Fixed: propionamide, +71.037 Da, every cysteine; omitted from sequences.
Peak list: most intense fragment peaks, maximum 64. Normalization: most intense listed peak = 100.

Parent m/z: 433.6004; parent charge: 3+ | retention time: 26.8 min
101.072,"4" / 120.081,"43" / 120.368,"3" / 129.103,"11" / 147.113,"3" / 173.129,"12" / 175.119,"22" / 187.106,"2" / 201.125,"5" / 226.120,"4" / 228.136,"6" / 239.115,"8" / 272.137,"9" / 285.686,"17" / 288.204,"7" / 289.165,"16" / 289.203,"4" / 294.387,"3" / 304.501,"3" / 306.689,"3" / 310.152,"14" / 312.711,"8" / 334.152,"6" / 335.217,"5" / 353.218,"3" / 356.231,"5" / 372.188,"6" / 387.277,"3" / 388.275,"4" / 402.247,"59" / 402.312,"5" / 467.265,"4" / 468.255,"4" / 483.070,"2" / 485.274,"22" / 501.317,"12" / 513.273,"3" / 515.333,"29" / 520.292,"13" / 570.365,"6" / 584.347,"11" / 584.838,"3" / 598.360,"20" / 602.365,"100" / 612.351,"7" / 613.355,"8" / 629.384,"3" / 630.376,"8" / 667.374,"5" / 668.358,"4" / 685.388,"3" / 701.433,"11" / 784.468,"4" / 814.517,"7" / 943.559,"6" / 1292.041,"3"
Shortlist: {"LNKEIVSLINR": "99%"}
Molecular formula: C57H103N17O17
Calculated mass: 1297.7718 Da
Share of listed intensity explained: 60%
Bond coverage: 9 of 10
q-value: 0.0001
From protein: Acetylglutamate kinase (argB, A0A1M6J1V5)
Order not shown by the fragments: L1-N2
Fragment matches:
175.119,y1
289.165,y2
402.247,y3
515.333,y4
602.365,y5
701.433,y6
814.517,y7
943.559,y8
228.136,b2
356.231,b3
485.274,b4
598.360,b5
784.468,b7
272.137,y2-NH3
584.347,y5-H2O
584.838,y10-NH3++
467.265,b4-H2O
570.365,a5
173.129,int SL-CO
201.125,int SL
372.188,int NKE

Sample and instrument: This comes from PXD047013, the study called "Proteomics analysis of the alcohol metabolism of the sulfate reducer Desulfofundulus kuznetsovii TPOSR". Sample: Desulfofundulus sp. TPOSR. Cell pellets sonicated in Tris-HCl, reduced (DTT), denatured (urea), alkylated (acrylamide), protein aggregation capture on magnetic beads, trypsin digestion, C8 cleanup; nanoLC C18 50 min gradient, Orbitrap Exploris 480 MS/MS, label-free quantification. Experimental condition: strain: TPOSR (DSM 110707); genome: GCF_011393055.1; material: cells; treatment: lactate (20 mM) as electron donor; time: mid-exponential phase. For digestion, trypsin was used. The peptide ions were fragmented by HCD; the mass spectrometer was Orbitrap Exploris 480.